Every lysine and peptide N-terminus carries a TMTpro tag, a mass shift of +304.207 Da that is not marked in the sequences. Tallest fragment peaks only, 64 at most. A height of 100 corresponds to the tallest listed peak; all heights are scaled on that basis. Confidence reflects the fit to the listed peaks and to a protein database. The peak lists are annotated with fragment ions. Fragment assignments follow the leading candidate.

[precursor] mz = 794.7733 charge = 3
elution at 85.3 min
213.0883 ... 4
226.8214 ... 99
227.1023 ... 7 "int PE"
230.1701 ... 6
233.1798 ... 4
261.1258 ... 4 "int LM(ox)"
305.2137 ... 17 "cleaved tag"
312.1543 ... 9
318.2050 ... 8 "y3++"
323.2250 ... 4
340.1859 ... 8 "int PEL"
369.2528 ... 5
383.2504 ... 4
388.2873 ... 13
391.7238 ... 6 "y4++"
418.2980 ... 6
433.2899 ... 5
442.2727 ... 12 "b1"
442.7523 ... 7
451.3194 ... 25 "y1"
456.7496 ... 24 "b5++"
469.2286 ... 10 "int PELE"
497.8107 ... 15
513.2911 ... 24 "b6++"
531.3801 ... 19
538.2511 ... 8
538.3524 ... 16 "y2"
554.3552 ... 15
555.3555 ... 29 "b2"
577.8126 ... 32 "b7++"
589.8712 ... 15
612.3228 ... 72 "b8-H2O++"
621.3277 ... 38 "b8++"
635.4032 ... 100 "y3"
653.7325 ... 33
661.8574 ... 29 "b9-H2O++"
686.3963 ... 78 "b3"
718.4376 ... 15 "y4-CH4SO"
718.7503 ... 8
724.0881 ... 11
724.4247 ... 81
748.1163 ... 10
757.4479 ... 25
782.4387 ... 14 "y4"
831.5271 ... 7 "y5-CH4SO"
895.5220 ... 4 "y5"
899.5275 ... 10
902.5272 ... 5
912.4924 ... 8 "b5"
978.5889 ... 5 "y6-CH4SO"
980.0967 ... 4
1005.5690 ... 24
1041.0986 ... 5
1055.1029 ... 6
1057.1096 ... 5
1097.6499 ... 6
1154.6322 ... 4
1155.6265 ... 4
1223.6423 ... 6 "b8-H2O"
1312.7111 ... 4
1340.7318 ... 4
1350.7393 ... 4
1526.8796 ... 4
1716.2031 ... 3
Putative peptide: HLMPELESVFLM(ox)PSK
How sure: 99%
Next best: none
Formula: C96[13C]14H178N20[15N]4O29S2
Share of listed intensity explained: 55%
Backbone bonds with an ion: 12 of 14
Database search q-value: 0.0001
Neutral mass: 2381.298 Da
Stretches of unproven order: P4-E5, V9-F10

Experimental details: Enzymatic digestion was performed using trypsin. These spectra were measured on Orbitrap Fusion Lumos.